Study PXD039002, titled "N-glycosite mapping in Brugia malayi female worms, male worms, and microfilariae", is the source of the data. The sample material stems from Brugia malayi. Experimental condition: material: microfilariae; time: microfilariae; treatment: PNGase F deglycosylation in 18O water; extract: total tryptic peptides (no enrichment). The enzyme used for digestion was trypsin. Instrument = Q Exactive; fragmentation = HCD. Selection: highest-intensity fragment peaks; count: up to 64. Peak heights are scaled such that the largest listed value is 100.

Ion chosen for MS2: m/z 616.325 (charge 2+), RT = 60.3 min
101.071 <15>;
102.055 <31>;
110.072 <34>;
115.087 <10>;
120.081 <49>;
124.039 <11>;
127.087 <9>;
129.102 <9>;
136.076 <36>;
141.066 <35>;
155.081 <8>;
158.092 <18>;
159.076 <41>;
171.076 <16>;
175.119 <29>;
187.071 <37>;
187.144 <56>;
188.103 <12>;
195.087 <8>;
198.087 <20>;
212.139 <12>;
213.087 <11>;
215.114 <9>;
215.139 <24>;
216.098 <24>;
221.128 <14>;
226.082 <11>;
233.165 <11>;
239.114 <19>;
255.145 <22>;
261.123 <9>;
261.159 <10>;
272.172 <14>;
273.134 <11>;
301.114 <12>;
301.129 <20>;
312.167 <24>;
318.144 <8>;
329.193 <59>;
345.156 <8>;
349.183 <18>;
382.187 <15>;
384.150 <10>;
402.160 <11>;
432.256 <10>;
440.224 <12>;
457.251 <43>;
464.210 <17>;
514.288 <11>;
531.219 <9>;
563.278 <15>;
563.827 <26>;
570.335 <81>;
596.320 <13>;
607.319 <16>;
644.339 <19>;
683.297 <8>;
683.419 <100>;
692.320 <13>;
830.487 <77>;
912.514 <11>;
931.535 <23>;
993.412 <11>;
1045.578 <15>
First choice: GENTFLLQGPR (99%)
Calculated mass: 1230.6357 Da
Matched intensity: 61%
Cleavages seen: 9 of 10
Protein's organism: Brugia malayi
Observed mass: 1230.635 Da
Peak annotations: 101.071 Imm-Q; 102.055 Imm-E; 120.081 Imm-F; 127.087 int(GP-CO); 155.081 int(GP); 158.092 y1-NH3; 159.076 a2; 175.119 y1; 187.071 b2; 188.103 int(NT-CO); 198.087 int(NT-H2O); 216.098 int(NT); 233.165 int(FL-CO); 255.145 y2-NH3; 261.159 int(FL); 272.172 y2; 301.114 b3; 312.167 y3-NH3; 329.193 y3; 384.150 b4-H2O; 402.160 b4; 440.224 y4-NH3; 457.251 y4; 514.288 y9-H2O++; 531.219 b5-H2O; 570.335 y5; 607.319 prec-H2O++; 683.419 y6; 830.487 y7; 931.535 y8; 1045.578 y9